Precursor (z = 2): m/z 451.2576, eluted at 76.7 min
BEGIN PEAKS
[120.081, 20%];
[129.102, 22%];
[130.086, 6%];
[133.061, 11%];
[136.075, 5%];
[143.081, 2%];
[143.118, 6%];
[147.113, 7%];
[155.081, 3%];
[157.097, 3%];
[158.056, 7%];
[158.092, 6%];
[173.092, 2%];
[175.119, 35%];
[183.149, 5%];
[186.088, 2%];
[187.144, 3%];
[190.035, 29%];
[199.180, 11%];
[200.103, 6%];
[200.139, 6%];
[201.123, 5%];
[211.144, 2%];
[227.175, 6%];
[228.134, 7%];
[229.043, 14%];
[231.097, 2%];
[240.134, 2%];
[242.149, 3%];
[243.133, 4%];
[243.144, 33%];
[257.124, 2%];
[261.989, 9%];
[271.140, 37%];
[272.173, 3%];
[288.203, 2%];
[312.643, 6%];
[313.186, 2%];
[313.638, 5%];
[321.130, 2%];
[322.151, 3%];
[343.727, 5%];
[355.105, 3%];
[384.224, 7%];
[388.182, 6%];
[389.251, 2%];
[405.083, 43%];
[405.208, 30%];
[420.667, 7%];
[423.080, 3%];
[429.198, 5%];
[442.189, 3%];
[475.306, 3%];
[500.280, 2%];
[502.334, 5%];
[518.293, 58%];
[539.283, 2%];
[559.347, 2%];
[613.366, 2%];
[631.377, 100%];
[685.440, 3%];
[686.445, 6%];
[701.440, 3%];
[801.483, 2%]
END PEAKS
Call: (carb)-GGILITER
Estimated confidence: 0.85
Mods: carbamylation on the N-terminus
Formula: C38H68N12O13
Calculated mass: 900.5029 Da
Backbone bonds with an ion: 6 of 7
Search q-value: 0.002
Protein match: DNA mismatch repair protein Msh2 (MSH2, P43246)
Organism: Homo sapiens
Neutral mass: 900.501 Da
Stretches of unproven order: T6-E7
Peak annotations:
BEGIN PEAKS
[120.081, 20%] ?;
[129.102, 22%] ?;
[130.086, 6%] ?;
[133.061, 11%] ?;
[136.075, 5%] ?;
[143.081, 2%] ?;
[143.118, 6%] ?;
[147.113, 7%] ?;
[155.081, 3%] ?;
[157.097, 3%] ?;
[158.056, 7%] b2;
[158.092, 6%] y1-NH3;
[173.092, 2%] ?;
[175.119, 35%] y1;
[183.149, 5%] ?;
[186.088, 2%] ?;
[187.144, 3%] ?;
[190.035, 29%] ?;
[199.180, 11%] IL-CO internal;
[200.103, 6%] ?;
[200.139, 6%] ?;
[201.123, 5%] ?;
[211.144, 2%] ?;
[227.175, 6%] IL internal;
[228.134, 7%] ?;
[229.043, 14%] ?;
[231.097, 2%] TE internal;
[240.134, 2%] ?;
[242.149, 3%] ?;
[243.133, 4%] ?;
[243.144, 33%] a3;
[257.124, 2%] ?;
[261.989, 9%] ?;
[271.140, 37%] b3;
[272.173, 3%] ?;
[288.203, 2%] ?;
[312.643, 6%] ?;
[313.186, 2%] ?;
[313.638, 5%] ?;
[321.130, 2%] ?;
[322.151, 3%] ?;
[343.727, 5%] ?;
[355.105, 3%] ?;
[384.224, 7%] b4;
[388.182, 6%] y3-NH3;
[389.251, 2%] ?;
[405.083, 43%] ?;
[405.208, 30%] y3;
[420.667, 7%] ?;
[423.080, 3%] ?;
[429.198, 5%] ?;
[442.189, 3%] ?;
[475.306, 3%] ?;
[500.280, 2%] y4-H2O;
[502.334, 5%] ?;
[518.293, 58%] y4;
[539.283, 2%] ?;
[559.347, 2%] ?;
[613.366, 2%] y5-H2O;
[631.377, 100%] y5;
[685.440, 3%] ?;
[686.445, 6%] ?;
[701.440, 3%] ?;
[801.483, 2%] y7
END PEAKS

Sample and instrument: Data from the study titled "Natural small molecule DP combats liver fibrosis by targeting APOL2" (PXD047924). The sample analysed here came from Homo sapiens. Sample conditions: strain: LX-2; material: hepatic stellate cells (live-cell labeling); comparison: 10 µM DP-PT probe versus no-probe control. The sample was digested using trypsin. These are HCD spectra acquired on Q Exactive.